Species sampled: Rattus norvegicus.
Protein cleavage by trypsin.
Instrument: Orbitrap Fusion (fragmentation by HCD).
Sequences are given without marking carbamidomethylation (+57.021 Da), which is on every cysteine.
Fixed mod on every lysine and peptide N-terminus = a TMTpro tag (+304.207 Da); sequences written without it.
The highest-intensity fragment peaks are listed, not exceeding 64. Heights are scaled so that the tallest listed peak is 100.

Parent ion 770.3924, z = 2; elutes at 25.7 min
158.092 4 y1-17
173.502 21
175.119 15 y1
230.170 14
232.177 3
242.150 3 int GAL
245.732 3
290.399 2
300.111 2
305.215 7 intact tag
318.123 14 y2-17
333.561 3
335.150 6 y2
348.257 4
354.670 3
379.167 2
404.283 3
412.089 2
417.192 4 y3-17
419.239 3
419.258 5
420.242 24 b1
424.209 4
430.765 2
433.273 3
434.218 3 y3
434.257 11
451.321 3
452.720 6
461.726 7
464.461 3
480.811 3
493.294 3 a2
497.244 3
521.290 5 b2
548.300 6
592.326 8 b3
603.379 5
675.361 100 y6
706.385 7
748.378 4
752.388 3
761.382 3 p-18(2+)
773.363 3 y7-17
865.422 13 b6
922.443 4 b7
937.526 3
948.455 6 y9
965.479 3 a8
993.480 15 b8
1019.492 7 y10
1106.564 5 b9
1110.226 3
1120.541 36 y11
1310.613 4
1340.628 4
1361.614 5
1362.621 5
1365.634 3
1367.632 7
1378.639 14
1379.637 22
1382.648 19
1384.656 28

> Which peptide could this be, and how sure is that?
DTAGTDGALVCR
How sure: high

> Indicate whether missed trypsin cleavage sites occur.
None were missed.